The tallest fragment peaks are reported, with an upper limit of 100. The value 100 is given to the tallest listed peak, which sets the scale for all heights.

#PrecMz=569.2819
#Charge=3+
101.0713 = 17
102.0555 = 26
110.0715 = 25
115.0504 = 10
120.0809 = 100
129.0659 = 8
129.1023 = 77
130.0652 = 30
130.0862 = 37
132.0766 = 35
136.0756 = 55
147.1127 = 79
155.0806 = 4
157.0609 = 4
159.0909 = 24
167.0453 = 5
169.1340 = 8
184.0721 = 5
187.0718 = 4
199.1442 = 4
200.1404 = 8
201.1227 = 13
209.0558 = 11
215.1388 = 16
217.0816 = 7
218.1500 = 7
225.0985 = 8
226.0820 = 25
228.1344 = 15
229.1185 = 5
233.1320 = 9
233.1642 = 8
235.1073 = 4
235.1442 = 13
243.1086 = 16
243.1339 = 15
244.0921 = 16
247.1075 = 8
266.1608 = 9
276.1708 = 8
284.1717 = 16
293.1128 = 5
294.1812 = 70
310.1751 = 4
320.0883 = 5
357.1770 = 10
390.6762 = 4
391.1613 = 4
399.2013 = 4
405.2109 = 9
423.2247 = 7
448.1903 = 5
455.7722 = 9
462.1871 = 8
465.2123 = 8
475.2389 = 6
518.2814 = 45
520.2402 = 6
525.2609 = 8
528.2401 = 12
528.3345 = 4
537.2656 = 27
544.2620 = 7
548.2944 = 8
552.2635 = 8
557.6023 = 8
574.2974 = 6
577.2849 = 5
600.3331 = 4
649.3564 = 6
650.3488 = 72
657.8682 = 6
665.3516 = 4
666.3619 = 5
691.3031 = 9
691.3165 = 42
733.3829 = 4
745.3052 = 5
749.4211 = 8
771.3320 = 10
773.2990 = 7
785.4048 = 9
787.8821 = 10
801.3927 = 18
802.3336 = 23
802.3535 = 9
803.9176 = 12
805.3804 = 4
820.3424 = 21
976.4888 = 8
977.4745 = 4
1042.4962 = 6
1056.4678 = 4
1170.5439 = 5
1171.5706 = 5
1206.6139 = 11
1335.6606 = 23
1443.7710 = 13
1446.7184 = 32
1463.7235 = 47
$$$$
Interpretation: NQQERDWVLNEFK
Reliability: 99%
Formula: C75H112N22O24; Theoretical neutral mass: 1704.8220 Da; Error: +1.1 ppm; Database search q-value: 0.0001; Taxon: Danio rerio; Observed mass: 1704.824 Da; Residues whose order the peaks leave open: N1-Q2, R5-D6
Interpreted peaks:
| m/z | ion |
|---|---|
| 120.08 | imm. F |
| 147.11 | y1+ |
| 129.10 | y1-H2O+ |
| 650.35 | y5+ |
| 294.18 | y2+ |
| 1463.72 | y11+ |
| 130.09 | y1-NH3+ |
| 1446.72 | y11-NH3+ |
| 537.27 | y4+ |
| 102.06 | imm. E |
| 226.08 | b2-NH3+ |
| 159.09 | imm. W |
| 1335.66 | y10+ |
| 101.07 | imm. Q |
| 243.11 | b2+ |
| 244.09 | internal NE |
| 228.13 | internal LN |
| 1206.61 | y9+ |
| 787.88 | y12-NH3++ |
| 357.18 | internal LNE |
| 771.33 | b6+ |
| 405.21 | y3-H2O+ |
| 200.14 | internal LN-CO |
| 749.42 | y6+ |
| 225.10 | b2-H2O+ |
| 276.17 | y2-H2O+ |
| 423.22 | y3+ |
| 520.24 | y4-NH3+ |
| 391.16 | internal NEF |
| 1056.47 | b8+ |

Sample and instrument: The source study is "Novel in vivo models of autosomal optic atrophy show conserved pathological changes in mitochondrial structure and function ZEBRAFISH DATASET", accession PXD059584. The sample was sourced from Danio rerio. Sample conditions: material: larval heads. Protein digestion was performed with trypsin. Tandem mass spectra were obtained on Q Exactive. Where isotope peaks gave a fragment's charge, it was converted to its singly charged m/z.